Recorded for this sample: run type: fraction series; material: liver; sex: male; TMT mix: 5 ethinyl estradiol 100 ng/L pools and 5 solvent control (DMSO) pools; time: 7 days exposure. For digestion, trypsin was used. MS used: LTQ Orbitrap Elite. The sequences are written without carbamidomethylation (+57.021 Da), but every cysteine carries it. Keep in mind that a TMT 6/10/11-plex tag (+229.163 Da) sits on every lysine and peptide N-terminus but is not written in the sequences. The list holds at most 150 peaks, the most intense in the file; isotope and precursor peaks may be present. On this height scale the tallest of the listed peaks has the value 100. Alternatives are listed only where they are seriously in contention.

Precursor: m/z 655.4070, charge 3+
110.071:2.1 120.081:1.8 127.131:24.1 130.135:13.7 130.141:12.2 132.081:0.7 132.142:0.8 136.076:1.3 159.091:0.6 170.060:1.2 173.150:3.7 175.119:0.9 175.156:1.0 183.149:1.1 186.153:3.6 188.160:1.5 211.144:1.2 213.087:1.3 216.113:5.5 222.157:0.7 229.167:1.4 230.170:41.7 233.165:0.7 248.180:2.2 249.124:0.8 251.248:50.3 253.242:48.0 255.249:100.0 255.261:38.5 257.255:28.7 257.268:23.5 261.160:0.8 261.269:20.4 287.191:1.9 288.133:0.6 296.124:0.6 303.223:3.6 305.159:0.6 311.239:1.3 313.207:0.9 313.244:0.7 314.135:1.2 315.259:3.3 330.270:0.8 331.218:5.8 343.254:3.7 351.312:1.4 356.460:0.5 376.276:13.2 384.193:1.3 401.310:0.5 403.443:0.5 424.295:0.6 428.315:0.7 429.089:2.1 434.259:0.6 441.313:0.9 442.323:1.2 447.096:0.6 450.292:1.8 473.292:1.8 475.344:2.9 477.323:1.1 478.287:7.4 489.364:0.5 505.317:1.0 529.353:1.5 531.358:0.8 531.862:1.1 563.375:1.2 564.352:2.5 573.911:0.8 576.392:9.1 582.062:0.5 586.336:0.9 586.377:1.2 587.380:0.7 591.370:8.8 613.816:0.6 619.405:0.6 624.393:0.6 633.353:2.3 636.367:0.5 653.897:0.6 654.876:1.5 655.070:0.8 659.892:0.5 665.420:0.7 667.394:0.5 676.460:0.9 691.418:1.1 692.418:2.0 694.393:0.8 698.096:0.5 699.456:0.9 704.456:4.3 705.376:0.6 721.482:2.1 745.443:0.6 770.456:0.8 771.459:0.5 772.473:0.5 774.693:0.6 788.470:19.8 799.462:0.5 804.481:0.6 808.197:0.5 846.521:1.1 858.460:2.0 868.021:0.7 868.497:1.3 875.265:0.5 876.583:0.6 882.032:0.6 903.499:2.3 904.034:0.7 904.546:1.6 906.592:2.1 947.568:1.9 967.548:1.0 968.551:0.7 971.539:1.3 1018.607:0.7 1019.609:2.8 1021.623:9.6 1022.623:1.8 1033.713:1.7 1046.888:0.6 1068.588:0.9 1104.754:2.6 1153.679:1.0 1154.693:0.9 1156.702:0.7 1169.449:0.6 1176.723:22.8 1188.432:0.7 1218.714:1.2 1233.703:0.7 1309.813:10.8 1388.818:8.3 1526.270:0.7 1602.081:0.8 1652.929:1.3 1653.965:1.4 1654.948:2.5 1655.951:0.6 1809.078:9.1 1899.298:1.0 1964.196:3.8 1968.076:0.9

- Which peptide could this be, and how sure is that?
  TFLLKDPDTVK
Chance of being right: 99%
Not ruled out: none close

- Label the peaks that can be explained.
  * 120.081 = imm(F)
* 127.131 = reporter ion
* 130.135 = reporter ion
* 130.141 = reporter ion
* 230.170 = cleaved tag
* 303.223 = a1
* 331.218 = b1
* 376.276 = y1
* 450.292 = a2
* 475.344 = y2
* 478.287 = b2
* 531.358 = b5^2
* 563.375 = a3
* 576.392 = y3
* 591.370 = b3
* 676.460 = a4
* 691.418 = y4
* 704.456 = b4
* 745.443 = b9^2
* 770.456 = y5-18
* 771.459 = y5-18 M+1
* 788.470 = y5
* 903.499 = y6
* 1388.818 = b8
* 1964.196 = parent

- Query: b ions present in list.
  b1, b2, b3, b4, b5, b8 and b9.

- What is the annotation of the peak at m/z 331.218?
  The m/z 331.218 peak is b1, meaning the first residue (T), charge 1+.